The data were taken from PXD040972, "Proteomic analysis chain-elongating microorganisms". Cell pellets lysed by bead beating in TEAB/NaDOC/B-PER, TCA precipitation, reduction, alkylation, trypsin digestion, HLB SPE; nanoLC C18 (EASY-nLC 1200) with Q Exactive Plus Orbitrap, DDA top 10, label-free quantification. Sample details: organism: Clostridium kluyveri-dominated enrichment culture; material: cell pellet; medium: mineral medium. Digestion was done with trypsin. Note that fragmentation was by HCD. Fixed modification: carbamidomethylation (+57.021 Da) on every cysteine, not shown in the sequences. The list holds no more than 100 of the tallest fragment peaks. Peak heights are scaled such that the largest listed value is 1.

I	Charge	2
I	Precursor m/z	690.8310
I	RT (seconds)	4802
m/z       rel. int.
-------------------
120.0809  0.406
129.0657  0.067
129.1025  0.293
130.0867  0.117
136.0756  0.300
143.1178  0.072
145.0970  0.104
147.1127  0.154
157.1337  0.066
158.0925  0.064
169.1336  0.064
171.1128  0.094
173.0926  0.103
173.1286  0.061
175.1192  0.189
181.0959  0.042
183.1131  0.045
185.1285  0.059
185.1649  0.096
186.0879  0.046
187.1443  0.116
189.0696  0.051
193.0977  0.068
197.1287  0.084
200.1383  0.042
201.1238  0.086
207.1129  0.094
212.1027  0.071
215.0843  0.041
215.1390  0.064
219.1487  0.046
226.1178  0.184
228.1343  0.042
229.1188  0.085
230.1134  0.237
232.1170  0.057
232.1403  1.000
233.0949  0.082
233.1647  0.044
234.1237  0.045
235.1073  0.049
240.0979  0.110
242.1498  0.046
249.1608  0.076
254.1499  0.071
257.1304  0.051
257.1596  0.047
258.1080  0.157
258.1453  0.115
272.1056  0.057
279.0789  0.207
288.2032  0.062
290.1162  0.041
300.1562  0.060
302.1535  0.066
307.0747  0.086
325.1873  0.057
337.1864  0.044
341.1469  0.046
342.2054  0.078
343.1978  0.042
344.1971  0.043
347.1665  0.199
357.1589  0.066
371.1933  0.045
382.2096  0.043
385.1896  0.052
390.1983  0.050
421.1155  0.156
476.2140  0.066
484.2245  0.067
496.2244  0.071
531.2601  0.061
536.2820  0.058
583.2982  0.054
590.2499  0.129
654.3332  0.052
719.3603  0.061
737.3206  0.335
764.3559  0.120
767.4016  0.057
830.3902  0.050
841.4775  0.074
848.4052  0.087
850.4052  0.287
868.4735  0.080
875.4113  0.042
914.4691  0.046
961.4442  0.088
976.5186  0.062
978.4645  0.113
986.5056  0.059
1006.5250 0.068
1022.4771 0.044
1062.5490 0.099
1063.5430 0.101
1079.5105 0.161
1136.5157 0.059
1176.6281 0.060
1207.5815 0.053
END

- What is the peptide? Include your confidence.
  1. LGMTQIFNEN[Deamidated]GR - secure

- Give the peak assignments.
  Imm-F at 120.0809 | a2+ at 143.1178 | y1-NH3+ at 158.0925 | b2+ at 171.1128 | y1+ at 175.1192 | y2+ at 232.1403 | internal GMT-H2O at 272.1056 | internal GMT at 290.1162 | b3+ at 302.1535 | internal TQI-H2O at 325.1873 | internal TQI at 343.1978 | y3+ at 347.1665 | b4-H2O+ at 385.1896 | y4+ at 476.2140 | b5+ at 531.2601 | y5+ at 590.2499 | y6+ at 737.3206 | y7+ at 850.4052 | y8-NH3+ at 961.4442 | y8+ at 978.4645 | y9+ at 1079.5105